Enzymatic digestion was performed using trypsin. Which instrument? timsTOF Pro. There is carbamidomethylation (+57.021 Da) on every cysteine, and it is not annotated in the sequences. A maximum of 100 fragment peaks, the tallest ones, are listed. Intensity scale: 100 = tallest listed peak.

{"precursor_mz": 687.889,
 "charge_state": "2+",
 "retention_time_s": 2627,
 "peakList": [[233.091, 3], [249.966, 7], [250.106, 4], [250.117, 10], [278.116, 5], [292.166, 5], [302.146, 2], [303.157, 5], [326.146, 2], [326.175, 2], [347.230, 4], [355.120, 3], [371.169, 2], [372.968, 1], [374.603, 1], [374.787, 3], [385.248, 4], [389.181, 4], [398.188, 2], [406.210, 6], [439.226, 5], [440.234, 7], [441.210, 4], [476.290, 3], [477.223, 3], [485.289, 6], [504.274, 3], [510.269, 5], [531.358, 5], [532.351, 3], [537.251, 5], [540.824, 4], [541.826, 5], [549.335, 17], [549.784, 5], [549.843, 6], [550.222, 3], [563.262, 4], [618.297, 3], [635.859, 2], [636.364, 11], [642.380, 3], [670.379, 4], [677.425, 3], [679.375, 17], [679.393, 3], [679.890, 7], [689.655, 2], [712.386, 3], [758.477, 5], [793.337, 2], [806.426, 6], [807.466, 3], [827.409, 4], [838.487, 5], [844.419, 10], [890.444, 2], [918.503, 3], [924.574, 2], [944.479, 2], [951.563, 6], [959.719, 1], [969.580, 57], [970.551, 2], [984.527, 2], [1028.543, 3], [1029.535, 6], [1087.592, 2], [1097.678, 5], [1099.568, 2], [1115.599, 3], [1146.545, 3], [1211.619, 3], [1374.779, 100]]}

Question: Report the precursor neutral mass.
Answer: Multiplying (m/z − 1.00728) by 2 gives a neutral mass of 1373.763 Da.

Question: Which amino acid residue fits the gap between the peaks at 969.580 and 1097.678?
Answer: Peak-to-peak difference 128.098; matches lysine (K), residue mass 128.095.

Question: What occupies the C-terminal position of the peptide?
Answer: Residue: lysine (K).

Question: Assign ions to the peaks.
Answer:
* 347.230 = y3 +SLK
* 531.358 = y5 +AL
* 758.477 = y7 +NI
* 969.580 = y9 +PN
* 485.289 = y9++
* 1097.678 = y10 +K
* 549.335 = y10++
* 278.116 = b2 +NY
* 406.210 = b3 +K
* 844.419 = b7
* 1028.543 = b9 +AL
* 1115.599 = b10 +S
* 951.563 = y9-H2O
* 476.290 = y9-H2O++
* 540.824 = y10-NH3++
* 389.181 = b3-NH3
* 827.409 = b7-NH3
* 549.784 = b10-NH3++
* 1211.619 = b11-NH3
* 250.117 = a2
* 1087.592 = a10
* 679.375 = precursor-NH3++
* 1374.779 = precursor
* 326.146 = internal PNN
* 385.248 = internal IALS
* 510.269 = internal PNNIA

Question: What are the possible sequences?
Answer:
* NYKPNNIALSLK | secure, 99%

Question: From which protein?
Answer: Transcriptional regulator, LacI family (SAMN05444388_101541, A0A1M6QQ19), residues 47 to 58; number of other genes with the same peptide: 1.

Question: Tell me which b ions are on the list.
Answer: b2, b3, b7, b9 and b10.